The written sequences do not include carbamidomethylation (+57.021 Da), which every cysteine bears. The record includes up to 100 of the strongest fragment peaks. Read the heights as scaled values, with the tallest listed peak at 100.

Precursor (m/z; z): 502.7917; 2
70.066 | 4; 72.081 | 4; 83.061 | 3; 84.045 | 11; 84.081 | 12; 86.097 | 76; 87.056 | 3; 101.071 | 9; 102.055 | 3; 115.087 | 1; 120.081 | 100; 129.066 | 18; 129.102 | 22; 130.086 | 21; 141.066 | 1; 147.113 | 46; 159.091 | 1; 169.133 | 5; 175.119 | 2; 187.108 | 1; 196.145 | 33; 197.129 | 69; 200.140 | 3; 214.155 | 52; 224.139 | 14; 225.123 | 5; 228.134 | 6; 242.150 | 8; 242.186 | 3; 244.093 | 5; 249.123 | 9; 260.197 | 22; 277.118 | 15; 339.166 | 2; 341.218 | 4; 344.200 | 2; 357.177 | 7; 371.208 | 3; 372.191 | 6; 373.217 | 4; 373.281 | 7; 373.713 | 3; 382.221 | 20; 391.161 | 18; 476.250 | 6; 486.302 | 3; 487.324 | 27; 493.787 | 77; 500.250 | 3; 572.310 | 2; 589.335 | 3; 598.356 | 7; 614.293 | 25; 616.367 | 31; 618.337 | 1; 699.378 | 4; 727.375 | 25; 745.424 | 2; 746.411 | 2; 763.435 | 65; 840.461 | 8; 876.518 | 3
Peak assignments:
147.113 y1
260.197 y2
373.281 y3
487.324 y4
616.367 y5
763.435 y6
382.221 y6 2+
876.518 y7
242.150 b2
129.102 y1-H2O
130.086 y1-NH3
242.186 y2-H2O
598.356 y5-H2O
745.424 y6-H2O
746.411 y6-NH3
373.217 y6-H2O 2+
224.139 b2-H2O
225.123 b2-NH3
371.208 b3-H2O
372.191 b3-NH3
500.250 b4-H2O
614.293 b5-H2O
727.375 b6-H2O
840.461 b7-H2O
101.071 a1
214.155 a2
493.787 precursor-H2O 2+
200.140 internal-NL-CO
228.134 internal-NL
244.093 internal-EN
249.123 internal-FE-CO
277.118 internal-FE
339.166 internal-ENL-H2O
341.218 internal-NLL
357.177 internal-ENL
391.161 internal-FEN
84.045 imm. E-H2O
84.081 imm. K-NH3
86.097 imm. L/I
87.056 imm. N
102.055 imm. E
120.081 imm. F
Interpretation: QIFENLLK, 99%
Formula: C47H77N11O13; Matched intensity: 83%; Order taken from the database: none

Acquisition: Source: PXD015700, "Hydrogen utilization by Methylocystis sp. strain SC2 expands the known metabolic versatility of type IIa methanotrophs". The material is from Methylocystis hydrogenophila. Experimental condition: strain: SC2; material: cells. Enzymatic digestion was performed using trypsin. Analysis was carried out on Q Exactive.